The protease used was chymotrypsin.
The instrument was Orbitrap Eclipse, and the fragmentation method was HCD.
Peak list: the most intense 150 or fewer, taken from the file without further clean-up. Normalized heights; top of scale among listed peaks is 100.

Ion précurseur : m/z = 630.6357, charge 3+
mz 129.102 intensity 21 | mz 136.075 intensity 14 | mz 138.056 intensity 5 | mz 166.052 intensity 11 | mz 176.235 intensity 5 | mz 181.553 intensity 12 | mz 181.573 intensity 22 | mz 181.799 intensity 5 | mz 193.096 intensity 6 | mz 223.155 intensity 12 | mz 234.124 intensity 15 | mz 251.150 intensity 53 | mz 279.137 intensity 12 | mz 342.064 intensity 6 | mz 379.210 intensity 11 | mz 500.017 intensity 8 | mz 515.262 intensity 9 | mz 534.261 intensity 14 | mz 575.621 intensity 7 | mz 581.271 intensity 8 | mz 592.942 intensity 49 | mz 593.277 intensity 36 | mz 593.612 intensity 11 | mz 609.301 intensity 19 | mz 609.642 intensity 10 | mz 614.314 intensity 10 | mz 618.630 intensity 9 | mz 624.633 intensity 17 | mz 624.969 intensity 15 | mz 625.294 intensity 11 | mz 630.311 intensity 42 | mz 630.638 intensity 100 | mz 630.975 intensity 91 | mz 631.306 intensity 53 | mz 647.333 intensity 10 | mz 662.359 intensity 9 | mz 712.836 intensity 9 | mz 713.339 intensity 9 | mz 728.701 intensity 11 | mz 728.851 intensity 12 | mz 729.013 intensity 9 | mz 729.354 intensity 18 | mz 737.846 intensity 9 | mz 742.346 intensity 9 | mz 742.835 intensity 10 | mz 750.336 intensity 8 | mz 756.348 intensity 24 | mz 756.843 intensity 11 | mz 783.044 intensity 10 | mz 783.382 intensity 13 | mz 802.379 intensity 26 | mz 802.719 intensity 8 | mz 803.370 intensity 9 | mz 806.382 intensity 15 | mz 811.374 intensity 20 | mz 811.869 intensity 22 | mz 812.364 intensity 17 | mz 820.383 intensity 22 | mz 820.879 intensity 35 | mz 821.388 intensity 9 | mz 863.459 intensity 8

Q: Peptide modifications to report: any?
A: Yes. Modification entry: oxidation on M15.

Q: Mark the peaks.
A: 166.052 -> y1, 223.155 -> a2, 251.150 -> b2, 279.137 -> y2, 379.210 -> b3, 515.262 -> y8++, 592.942 -> y14+++, 593.277 -> y14+++ 13C, 593.612 -> y14+++ 13C2, 609.301 -> precursor-CH4SO+++, 624.633 -> precursor-H2O+++, 624.969 -> precursor-H2O+++ 13C, 630.638 -> precursor+++, 630.975 -> precursor+++ 13C, 631.306 -> precursor+++ 13C2, 712.836 -> y11++, 713.339 -> y11++ 13C, 742.346 -> b12++, 756.348 -> y12++, 756.843 -> y12++ 13C, 806.382 -> b13++, 811.374 -> y13-H2O++, 811.869 -> y13-NH3++, 812.364 -> y13-NH3++ 13C, 820.383 -> y13++, 820.879 -> y13++ 13C, 821.388 -> y13++ 13C2

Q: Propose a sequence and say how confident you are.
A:
1. LHQSHEEREHAEKLM(+15.99) | secure